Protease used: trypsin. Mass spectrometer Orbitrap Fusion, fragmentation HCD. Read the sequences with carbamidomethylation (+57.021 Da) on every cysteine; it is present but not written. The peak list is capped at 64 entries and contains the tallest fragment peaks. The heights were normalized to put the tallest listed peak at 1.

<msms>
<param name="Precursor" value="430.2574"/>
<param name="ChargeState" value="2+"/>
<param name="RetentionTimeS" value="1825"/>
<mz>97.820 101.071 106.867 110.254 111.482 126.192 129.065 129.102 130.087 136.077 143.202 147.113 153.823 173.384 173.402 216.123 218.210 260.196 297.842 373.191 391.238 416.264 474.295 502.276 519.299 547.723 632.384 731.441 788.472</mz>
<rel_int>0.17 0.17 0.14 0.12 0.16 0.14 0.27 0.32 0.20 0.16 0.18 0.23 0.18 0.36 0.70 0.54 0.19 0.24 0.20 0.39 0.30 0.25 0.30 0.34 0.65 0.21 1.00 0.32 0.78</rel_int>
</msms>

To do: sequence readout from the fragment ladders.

The precursor m/z of 430.2574 at charge 2+ translates to a neutral mass of 858.500 Da.

For the y series, read from the C-terminus and start from water plus a proton (19.018):
y1 147.113: +128.095 = K
y2 260.196: +113.083 = L/I
y3 391.238: +131.042 = M
y4 519.299: +128.061 = Q
y5 632.384: +113.085 = L/I
y6 731.441: +99.057 = V
y7 788.472: +57.031 = G
Last y ion to MH+: 71.04 = A

Calculated mass 858.500 Da; matched peptide AGVLQMLK. Telling L from I takes more than these masses.

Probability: 99%
Peak assignments:
mz,ion
632.384,y5
788.472,y7
519.299,y4
373.191,int LQM
502.276,y4-NH3
731.441,y6
129.102,y1-H2O
391.238,y3
129.065,b2
260.196,y2
147.113,y1
130.087,y1-NH3
101.071,a2